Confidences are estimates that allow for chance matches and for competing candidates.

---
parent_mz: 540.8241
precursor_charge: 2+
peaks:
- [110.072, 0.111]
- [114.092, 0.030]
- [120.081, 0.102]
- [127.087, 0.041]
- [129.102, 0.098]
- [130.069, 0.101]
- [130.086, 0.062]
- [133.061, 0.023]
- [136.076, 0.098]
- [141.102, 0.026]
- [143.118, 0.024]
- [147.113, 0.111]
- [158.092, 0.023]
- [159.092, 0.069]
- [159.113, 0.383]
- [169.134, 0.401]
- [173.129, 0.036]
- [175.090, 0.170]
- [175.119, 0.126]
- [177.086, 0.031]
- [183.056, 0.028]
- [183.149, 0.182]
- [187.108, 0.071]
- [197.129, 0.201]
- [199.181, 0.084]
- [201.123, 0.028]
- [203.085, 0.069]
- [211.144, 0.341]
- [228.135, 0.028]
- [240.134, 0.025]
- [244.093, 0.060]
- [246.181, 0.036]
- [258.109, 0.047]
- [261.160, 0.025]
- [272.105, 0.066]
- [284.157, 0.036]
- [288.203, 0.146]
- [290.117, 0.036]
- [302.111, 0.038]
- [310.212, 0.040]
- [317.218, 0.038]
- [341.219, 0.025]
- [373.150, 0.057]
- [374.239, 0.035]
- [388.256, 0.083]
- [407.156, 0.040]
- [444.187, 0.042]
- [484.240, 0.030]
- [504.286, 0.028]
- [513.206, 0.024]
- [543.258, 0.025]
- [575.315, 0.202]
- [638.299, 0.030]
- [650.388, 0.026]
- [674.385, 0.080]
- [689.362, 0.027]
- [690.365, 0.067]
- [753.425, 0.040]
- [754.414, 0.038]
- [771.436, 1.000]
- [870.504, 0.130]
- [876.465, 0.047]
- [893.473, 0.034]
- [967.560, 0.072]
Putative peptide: IPVPVSAELR, probability 99%
Mods: none
Molecular formula: C49H85N13O14
Theoretical neutral mass: 1079.6339 Da
Intensity explained: 60%
Bond coverage: 7 of 9
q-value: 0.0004
Measured neutral mass: 1079.634 Da
Fragment matches: 175.119 (y1) | 288.203 (y2) | 575.315 (y5) | 674.385 (y6) | 771.436 (y7) | 870.504 (y8) | 967.560 (y9) | 211.144 (b2) | 310.212 (b3) | 158.092 (y1-NH3) | 753.425 (y7-H2O) | 754.414 (y7-NH3) | 183.149 (a2) | 159.113 (int. VS-CO) | 169.134 (int. PV-CO) | 187.108 (int. VS) | 197.129 (int. PV) | 484.240 (int. PVSAE)

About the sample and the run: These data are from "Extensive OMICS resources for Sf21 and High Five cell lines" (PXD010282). The study's record names Spodoptera frugiperda and Trichoplusia ni. Experimental condition: strain: Sf21; material: cells; extract: tryptic peptides, high pH reversed-phase prefractionated; method: MaxQuant Andromeda peak list, HCD FTMS. The peptides come from proteins digested with trypsin. The peak lists were processed by MaxQuant, which moves fragments of known charge to their 1+ m/z.